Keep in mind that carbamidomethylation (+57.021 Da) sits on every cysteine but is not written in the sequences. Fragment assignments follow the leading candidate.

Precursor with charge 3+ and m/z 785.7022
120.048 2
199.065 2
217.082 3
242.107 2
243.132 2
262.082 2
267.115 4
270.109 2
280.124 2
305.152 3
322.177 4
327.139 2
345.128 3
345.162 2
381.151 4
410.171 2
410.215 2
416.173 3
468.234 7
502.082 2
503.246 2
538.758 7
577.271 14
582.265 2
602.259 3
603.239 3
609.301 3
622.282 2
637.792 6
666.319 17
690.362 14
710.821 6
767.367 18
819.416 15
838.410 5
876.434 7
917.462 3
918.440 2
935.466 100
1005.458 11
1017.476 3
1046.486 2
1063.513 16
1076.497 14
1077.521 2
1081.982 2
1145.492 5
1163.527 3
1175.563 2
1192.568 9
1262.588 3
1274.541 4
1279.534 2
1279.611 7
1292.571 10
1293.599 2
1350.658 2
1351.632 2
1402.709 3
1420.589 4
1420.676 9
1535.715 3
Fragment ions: y5 = 609.30, y5(2+) = 305.15, y6 = 666.32, y7 = 767.37, y8 = 838.41, y9 = 935.47, y9(2+) = 468.23, y10 = 1063.51, y11 = 1192.57, y12 = 1279.61, b3 = 381.15, b5 = 577.27, b6 = 690.36, b7 = 819.42, b8 = 876.43, b9 = 1005.46, b10 = 1076.50, b10(2+) = 538.76, b11 = 1163.53, b11(2+) = 582.27, b12 = 1292.57, b13(2+) = 710.82, b20(2+) = 1017.48, y9-H2O = 917.46, y9-NH3 = 918.44, y10-NH3 = 1046.49, y12-NH3 = 1262.59, b12-H2O = 1274.54, b12-H2O(2+) = 637.79, b21-H2O(2+) = 1081.98, internal SE = 217.08, internal LE = 243.13
Potential peptides:
1) HQDPVLEGEASEQPATGGTEFR 0.99
PTMs: none; Calculated mass: 2354.0775 Da; Backbone bonds with an ion: 15 of 21; Observed mass: 2354.085 Da

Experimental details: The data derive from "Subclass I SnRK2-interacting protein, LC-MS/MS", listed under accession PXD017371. Sample origin: Arabidopsis thaliana. Subclass I SnRK2-GFP or GFP-only expressing Arabidopsis seedlings were treated with mannitol and immunoprecipitated with anti-GFP beads to find interacting proteins. Identified by LC-MS/MS, with GFP-only plants as the control for nonspecific binders. Sample details: material: seedlings, GFP immunoprecipitate; extract: anti-GFP co-immunoprecipitation. Cleavage enzyme: trypsin. Instrument of acquisition: TripleTOF 5600.